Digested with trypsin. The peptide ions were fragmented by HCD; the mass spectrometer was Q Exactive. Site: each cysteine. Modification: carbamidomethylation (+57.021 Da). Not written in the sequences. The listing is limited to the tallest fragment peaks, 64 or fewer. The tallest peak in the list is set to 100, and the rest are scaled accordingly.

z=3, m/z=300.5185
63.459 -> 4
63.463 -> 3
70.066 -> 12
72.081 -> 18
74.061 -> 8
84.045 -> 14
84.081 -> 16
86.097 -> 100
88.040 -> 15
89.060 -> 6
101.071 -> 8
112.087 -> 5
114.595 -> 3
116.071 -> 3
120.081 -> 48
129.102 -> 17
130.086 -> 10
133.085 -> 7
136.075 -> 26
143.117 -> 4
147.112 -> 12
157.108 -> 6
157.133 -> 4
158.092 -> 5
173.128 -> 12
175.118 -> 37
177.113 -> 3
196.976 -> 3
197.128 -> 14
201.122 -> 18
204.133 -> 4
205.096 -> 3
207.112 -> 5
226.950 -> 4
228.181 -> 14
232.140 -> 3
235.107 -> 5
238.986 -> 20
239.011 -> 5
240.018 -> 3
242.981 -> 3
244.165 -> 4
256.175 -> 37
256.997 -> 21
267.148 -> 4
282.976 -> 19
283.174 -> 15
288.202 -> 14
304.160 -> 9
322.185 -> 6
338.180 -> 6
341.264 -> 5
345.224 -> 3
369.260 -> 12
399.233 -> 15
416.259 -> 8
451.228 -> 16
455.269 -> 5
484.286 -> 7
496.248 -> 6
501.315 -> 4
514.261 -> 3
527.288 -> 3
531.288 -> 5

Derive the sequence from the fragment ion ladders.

Precursor record: m/z 300.5185 | charge 3+ | neutral mass 898.534 Da.

y ladder, read from the C-terminal end, beginning with water plus a proton (19.018):
y1 175.118: +156.100 = R
y2 288.202: +113.084 = L/I
y3 416.259: +128.057 = Q
y4 531.288: +115.029 = D
Subtracting the last y ion from MH+: 368.25 = a gap that this step does not resolve

b ladder from the N-terminus, baseline proton = 1.007:
b2 256.175: +255.168 = maybe R + V; order not shown
b3 369.260: +113.085 = L/I
b4 484.286: +115.026 = D
The whole peptide (MH+ - H2O) lies 397.24 above the last b ion, matching a gap that this step does not resolve

Combined: [255.168]LDQLR. These steps give only the mass of each gap. I and L are not distinguished.

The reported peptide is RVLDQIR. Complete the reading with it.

255.168 = RV (calculated 255.170)
The whole peptide comes to 898.535 Da, against 898.534 measured.

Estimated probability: 95%
Explained peaks: {"72.081": "imm(V)", "84.045": "imm(Q-NH3)", "86.097": "imm(L/I)", "88.040": "imm(D)", "101.071": "imm(Q)", "112.087": "imm(R-NH3)", "120.081": "b2-NH3++", "157.108": "y1-H2O+", "158.092": "y1-NH3+", "175.118": "y1+", "228.181": "a2+", "256.175": "b2+", "288.202": "y2+", "341.264": "a3+", "369.260": "b3+", "399.233": "y3-NH3+", "416.259": "y3+", "484.286": "b4+", "514.261": "y4-NH3+", "531.288": "y4+"}